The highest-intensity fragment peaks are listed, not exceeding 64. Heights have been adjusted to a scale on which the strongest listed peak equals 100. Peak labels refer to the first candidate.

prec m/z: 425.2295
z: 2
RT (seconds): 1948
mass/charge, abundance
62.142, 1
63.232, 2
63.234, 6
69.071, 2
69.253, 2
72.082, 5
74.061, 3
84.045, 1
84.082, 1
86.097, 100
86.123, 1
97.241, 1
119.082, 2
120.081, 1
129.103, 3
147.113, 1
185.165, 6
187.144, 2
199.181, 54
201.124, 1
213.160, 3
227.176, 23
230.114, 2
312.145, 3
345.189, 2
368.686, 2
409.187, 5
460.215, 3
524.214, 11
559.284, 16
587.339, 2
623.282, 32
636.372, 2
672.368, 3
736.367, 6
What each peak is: y3 +M(+15.99)SR (409.187); y4 +D (524.214); y5 +V (623.282); y5^2 (312.145); y6 +L (736.367); y6^2 (368.686); b2 +IL (227.176); y3-CH4SO (345.189); y4-CH4SO (460.215); y5-CH4SO (559.284); y6-CH4SO (672.368); a2 (199.181); LV-CO internal (185.165); LV internal (213.160); immonium V (72.082); immonium L/I (86.097)
Match: ILVDM(+15.99)SR
Certainty: 0.95
PTMs: oxidation on M5; Molecular formula: C35H64N10O12S; Calculated mass: 848.4426 Da; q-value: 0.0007; Protein: T-complex protein 1 subunit beta (CCT2, Q9W392); Protein positions: 83-89; Stretches of unproven order: M5-R7

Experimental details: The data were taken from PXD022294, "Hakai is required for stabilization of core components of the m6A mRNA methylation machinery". Sample organism: Drosophila melanogaster. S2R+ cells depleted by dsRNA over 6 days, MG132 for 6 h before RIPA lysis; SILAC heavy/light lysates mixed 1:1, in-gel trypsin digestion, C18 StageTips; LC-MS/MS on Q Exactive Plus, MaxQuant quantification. Experimental condition: strain: S2R+; material: cells; silac mix: Hakai knockdown (heavy) vs lacZ control knockdown (light), forward. Enzyme: trypsin. Fragment spectra were generated by HCD and measured on Q Exactive Plus.